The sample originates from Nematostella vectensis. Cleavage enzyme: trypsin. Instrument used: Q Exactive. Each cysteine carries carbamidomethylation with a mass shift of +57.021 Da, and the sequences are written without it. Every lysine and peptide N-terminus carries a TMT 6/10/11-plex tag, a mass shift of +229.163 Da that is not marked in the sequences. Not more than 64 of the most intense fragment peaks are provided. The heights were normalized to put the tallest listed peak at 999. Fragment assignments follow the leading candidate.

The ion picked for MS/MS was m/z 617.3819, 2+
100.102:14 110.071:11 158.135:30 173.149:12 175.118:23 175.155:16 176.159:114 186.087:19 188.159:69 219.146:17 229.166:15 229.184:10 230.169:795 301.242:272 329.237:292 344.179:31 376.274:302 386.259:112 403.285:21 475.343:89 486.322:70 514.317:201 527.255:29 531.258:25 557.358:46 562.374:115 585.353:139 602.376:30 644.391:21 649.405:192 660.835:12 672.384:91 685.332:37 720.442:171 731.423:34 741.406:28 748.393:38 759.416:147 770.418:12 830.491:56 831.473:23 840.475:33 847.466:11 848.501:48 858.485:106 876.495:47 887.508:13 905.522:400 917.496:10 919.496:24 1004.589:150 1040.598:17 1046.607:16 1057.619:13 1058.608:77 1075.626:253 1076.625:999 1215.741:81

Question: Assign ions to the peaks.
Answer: 376.274 [y1+] | 475.343 [y2+] | 562.374 [y3+] | 649.405 [y4+] | 720.442 [y5+] | 848.501 [y6+] | 905.522 [y7+] | 329.237 [b1+] | 386.259 [b2+] | 514.317 [b3+] | 585.353 [b4+] | 672.384 [b5+] | 759.416 [b6+] | 858.485 [b7+] | 830.491 [y6-H2O+] | 831.473 [y6-NH3+] | 887.508 [y7-H2O+] | 741.406 [b6-H2O+] | 840.475 [b7-H2O+] | 301.242 [a1+] | 486.322 [a3+] | 557.358 [a4+] | 644.391 [a5+] | 731.423 [a6+] | 186.087 [int. GQ] | 230.169 [cleaved tag]

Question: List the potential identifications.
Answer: VGQASSVK
Probability: 99%

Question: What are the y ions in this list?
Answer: y1, y2, y3, y4, y5, y6 and y7.

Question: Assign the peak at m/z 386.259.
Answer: m/z 386.259 is b2+: the first 2 residues (VG), charge 1+.